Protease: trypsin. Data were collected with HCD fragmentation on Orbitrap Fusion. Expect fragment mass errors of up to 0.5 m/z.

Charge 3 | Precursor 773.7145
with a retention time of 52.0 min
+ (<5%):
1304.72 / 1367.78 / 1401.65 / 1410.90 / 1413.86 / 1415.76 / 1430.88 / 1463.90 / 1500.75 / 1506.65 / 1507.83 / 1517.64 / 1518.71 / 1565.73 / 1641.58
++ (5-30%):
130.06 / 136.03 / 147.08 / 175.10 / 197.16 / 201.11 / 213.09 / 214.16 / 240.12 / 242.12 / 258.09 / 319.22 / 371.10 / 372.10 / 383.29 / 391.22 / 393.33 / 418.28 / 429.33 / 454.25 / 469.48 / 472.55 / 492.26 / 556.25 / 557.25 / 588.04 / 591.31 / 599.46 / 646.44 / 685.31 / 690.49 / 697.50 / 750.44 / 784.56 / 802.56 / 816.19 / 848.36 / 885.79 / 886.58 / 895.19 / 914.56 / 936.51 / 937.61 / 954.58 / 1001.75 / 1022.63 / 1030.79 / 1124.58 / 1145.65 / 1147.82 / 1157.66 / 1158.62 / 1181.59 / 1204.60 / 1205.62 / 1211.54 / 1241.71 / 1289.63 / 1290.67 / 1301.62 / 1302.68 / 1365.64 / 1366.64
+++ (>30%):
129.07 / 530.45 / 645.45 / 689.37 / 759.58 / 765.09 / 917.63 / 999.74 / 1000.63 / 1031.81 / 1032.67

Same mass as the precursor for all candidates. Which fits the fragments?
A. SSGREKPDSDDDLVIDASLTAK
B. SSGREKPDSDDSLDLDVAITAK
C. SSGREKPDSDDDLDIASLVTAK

C; SSGREKPDSDDDLDIASLVTAK.

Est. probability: 99%
Fragment annotation: 129.07 -> y1-H2O; 147.08 -> y1 or a2; 175.10 -> b2; 214.16 -> b3-H2O; 319.22 -> y3; 372.10 -> b7++; 418.28 -> y4; 429.33 -> b8++; 530.45 -> b10++; 588.04 -> b11++; 645.45 -> b6 or b12++; 689.37 -> y7; 690.49 -> y7 M+1; 750.44 -> b14-H2O++; 759.58 -> b14++; 784.56 -> y8-H2O; 802.56 -> y8; 816.19 -> b15++; 895.19 -> b17++; 917.63 -> y9; 1030.79 -> y10; 1145.65 -> y11; 1289.63 -> b12; 1290.67 -> b12 M+1; 1500.75 -> b14-NH3; 1517.64 -> b14; 1518.71 -> b14 M+1